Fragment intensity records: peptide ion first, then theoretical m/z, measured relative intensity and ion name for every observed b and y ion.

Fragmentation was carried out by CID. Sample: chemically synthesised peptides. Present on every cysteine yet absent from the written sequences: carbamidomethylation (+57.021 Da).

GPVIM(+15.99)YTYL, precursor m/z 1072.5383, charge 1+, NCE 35
(514.269 0.091)[b5]  (677.333 0.242)[b6]
(706.312 0.081)[y5]  (778.380 0.303)[b7]
(819.396 0.101)[y6]  (941.444 1.000)[b8]
(1015.517 0.010)[y8]

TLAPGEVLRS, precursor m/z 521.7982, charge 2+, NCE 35
(215.139 0.350)[b2]  (262.151 0.030)[y2]
(286.176 0.380)[b3]  (375.235 0.030)[y3]
(379.214 0.530)[y7^2]  (383.229 0.010)[b4]
(414.732 0.730)[y8^2]  (440.250 0.020)[b5]
(469.277 0.250)[b9^2]  (471.274 0.680)[y9^2]
(474.303 0.040)[y4]  (569.293 0.020)[b6]
(603.346 0.010)[y5]  (660.367 0.020)[y6]
(668.361 0.020)[b7]  (757.420 1.000)[y7]
(781.445 0.030)[b8]  (828.457 0.440)[y8]

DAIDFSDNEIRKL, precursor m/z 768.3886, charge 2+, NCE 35
(260.197 0.077)[y2]  (300.155 0.077)[b3]
(415.182 0.192)[b4]  (416.298 0.192)[y3]
(444.251 0.154)[y7^2]  (487.767 0.038)[y8^2]
(529.382 0.461)[y4]  (561.301 0.461)[y9^2]
(562.251 0.308)[b5]  (618.815 0.231)[y10^2]
(638.794 0.308)[b11^2]  (649.283 0.154)[b6]
(658.425 0.115)[y5]  (675.357 0.423)[y11^2]
(702.841 0.385)[b12^2]  (710.875 1.000)[y12^2]
(772.468 0.231)[y6]  (887.495 0.500)[y7]
(974.527 0.577)[y8]  (1007.395 0.077)[b9]
(1120.479 0.038)[b10]  (1121.595 0.308)[y9]
(1236.622 0.192)[y10]  (1276.580 0.115)[b11]

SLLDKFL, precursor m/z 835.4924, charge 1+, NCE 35
(314.207 0.040)[b3]  (407.265 0.080)[y3]
(429.234 0.250)[b4]  (522.292 0.080)[y4]
(557.329 0.280)[b5]  (635.376 0.070)[y5]
(704.398 1.000)[b6]

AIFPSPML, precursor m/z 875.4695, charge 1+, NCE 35
(332.197 0.040)[b3]  (360.195 0.280)[y3]
(429.250 0.010)[b4]  (447.227 0.030)[y4]
(516.282 0.070)[b5]  (544.280 1.000)[y5]
(613.334 0.020)[b6]  (691.348 0.410)[y6]
(744.375 0.170)[b7]